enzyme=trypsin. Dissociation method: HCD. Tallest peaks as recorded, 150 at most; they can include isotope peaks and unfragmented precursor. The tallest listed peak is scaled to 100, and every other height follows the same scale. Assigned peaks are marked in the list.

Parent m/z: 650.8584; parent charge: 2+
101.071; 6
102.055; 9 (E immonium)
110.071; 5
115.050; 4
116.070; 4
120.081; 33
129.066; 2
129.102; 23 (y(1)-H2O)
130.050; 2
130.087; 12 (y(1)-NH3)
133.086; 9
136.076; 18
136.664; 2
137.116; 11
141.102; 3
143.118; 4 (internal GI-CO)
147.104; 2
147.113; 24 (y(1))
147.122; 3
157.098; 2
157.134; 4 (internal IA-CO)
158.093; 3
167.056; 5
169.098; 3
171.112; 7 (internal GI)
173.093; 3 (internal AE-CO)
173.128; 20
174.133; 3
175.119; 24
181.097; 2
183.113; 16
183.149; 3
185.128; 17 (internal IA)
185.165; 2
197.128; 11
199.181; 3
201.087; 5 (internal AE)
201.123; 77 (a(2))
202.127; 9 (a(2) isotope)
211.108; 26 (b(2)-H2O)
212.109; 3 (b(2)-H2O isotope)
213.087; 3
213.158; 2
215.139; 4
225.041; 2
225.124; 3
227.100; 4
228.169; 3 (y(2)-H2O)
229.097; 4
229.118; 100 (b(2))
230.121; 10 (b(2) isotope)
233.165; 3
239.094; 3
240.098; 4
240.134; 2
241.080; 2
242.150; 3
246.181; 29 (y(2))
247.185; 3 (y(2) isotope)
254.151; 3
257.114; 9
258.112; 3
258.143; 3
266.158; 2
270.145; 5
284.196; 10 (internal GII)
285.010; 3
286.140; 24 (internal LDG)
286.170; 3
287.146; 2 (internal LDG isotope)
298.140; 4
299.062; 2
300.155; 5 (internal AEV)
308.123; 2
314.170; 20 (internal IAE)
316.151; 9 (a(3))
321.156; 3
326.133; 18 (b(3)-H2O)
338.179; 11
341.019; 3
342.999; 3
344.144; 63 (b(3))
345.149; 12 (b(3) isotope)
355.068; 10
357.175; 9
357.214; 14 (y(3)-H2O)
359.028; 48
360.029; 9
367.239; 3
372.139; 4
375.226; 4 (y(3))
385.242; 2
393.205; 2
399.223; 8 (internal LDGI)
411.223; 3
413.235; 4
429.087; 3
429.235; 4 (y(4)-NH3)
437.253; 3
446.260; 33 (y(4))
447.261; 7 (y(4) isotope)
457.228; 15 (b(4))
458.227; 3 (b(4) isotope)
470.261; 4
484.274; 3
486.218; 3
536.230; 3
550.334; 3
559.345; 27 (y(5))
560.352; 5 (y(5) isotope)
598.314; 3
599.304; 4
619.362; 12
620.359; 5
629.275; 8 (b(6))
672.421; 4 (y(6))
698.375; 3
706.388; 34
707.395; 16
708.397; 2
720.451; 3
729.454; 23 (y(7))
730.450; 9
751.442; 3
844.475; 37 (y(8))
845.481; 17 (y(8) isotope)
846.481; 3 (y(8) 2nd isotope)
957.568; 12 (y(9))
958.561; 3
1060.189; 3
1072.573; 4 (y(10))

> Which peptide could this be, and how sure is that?
DLN(+0.98)LDGIIAEVK
Match confidence: 99%